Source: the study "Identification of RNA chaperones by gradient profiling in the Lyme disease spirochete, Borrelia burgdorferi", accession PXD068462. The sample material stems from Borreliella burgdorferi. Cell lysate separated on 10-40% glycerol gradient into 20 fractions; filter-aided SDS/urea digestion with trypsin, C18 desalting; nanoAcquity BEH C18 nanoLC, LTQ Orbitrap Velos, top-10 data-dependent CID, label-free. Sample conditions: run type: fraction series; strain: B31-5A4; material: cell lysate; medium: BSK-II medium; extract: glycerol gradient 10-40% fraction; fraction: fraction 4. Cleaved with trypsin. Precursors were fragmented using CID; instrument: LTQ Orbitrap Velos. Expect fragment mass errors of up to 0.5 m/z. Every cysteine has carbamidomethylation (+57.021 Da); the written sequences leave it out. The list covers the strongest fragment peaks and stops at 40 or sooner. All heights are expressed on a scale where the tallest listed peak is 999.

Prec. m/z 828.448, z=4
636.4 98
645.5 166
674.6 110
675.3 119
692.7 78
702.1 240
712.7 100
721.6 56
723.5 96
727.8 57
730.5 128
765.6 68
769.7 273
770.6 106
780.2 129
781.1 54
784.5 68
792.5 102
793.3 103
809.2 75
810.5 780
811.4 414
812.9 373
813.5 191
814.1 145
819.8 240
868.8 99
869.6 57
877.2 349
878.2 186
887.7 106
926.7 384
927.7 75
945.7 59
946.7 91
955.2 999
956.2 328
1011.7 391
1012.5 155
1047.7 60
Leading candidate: VDTDKEQDISSAIGVQSLPTILFIPVDGKPK (high, 90%)
Modified residues: none; Chemical formula: C148H244N36O49; Bonds covered: 6 of 30; From protein: Thioredoxin (trxA, O51088); Position in protein: 66-96; Organism: Borreliella burgdorferi; Observed mass: 3309.763 Da
Assigned peaks:
769.7 → y14^2
812.9 → y15^2
877.2 → y16^2
926.7 → y17^2
955.2 → y18^2
1011.7 → y19^2
645.5 → b12^2
702.1 → b13^2
730.5 → b14^2
780.2 → b15^2
887.7 → b17^2